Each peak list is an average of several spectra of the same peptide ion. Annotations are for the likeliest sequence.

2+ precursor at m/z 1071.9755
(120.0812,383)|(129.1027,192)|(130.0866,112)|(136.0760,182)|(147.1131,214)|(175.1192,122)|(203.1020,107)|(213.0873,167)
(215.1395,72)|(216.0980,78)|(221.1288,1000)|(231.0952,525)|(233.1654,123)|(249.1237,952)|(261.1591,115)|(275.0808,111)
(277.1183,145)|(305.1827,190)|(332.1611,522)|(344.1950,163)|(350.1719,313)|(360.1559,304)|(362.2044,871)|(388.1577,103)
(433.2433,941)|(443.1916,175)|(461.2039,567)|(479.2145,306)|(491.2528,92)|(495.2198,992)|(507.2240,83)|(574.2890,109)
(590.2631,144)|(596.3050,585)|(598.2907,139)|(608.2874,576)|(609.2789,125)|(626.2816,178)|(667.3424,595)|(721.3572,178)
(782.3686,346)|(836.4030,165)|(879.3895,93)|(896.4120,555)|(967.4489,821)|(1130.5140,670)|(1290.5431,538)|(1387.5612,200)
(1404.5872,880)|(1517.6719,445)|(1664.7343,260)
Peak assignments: 147.1131 y_1+ +K, 305.1827 y_3+ +GT, 362.2044 y_4+ +G, 433.2433 y_5+ +A, 596.3050 y_6+ +Y, 667.3424 y_7+ +A, 782.3686 y_8+ +D, 896.4120 y_9+ +N, 967.4489 y_10+ +A, 1130.5140 y_11+ +Y, 1290.5431 y_12+ +C[+57.0215], 1404.5872 y_13+ +N, 1517.6719 y_14+ +L, 1664.7343 y_15+ +F, 249.1237 b_2+ +TF, 350.1719 b_3+ +T, 479.2145 b_4+ +E, 626.2816 b_5+ +F, 129.1027 y_1-H2O+, 130.0866 y_1-NH3+, 344.1950 y_4-H2O+, 879.3895 y_9-NH3+, 1387.5612 y_13-NH3+, 332.1611 b_3-H2O+, 461.2039 b_4-H2O+, 721.3572 b_6-H2O+, 221.1288 a_2+, 598.2907 a_5+, 203.1020 int TE-CO, 213.0873 int TE-H2O, 216.0980 int GGT, 231.0952 int TE, 233.1654 int FL-CO, 261.1591 int FL, 275.0808 int NC[+57.0215], 277.1183 int EF, 491.2528 int TEFL, 120.0812 Imm-F, 136.0760 Imm-Y
Proposed sequence: TFTEFLNC[+57.0215]YANDAYAGGTK (secure, 99%)
Elemental formula: C95H135N23O32S | Monoisotopic mass: 2141.9364 Da | Backbone bonds with an ion: 16 of 18 | Protein's organism: Escherichia coli | Stretches of unproven order: T1-F2, G17-T18

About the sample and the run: Species of origin: Escherichia coli. Method used for fragmentation: HCD.